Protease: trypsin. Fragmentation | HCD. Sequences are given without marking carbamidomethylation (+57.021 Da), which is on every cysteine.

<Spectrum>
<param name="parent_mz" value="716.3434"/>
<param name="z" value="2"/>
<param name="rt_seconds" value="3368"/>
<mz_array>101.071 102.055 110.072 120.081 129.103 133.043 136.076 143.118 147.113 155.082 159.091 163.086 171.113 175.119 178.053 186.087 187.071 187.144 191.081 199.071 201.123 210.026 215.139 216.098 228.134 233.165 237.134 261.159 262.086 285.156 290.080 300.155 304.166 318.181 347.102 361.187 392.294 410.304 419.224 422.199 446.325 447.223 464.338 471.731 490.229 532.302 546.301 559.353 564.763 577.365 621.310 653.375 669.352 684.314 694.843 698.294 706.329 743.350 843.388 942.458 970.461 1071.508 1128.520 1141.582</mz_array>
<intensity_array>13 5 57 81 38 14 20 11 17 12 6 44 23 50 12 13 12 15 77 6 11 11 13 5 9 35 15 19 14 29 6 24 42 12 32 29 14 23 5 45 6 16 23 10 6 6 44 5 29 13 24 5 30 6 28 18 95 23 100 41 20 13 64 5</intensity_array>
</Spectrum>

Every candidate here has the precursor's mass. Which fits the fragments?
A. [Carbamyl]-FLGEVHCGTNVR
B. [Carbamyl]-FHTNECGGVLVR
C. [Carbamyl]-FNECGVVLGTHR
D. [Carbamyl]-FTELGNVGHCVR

[Carbamyl]-FLGEVHCGTNVR, listed as A. The b and y ions that match come to 15 for A, 3 for B, 3 for C and 3 for D.

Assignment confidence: very high
Fragment annotation: 175.119 (y1+), 546.301 (y5+), 706.329 (y6+), 843.388 (y7+), 422.199 (y7++), 942.458 (y8+), 471.731 (y8++), 1071.508 (y9+), 1128.520 (y10+), 564.763 (y10++), 621.310 (y11++), 191.081 (b1+), 304.166 (b2+), 361.187 (b3+), 490.229 (b4+), 163.086 (a1+), 143.118 (LG-CO internal), 171.113 (LG internal), 187.071 (GE internal), 216.098 (TN internal), 237.134 (VH internal), 300.155 (LGE internal), 102.055 (imm. E), 110.072 (imm. H), 120.081 (imm. F), 133.043 (imm. C(cam))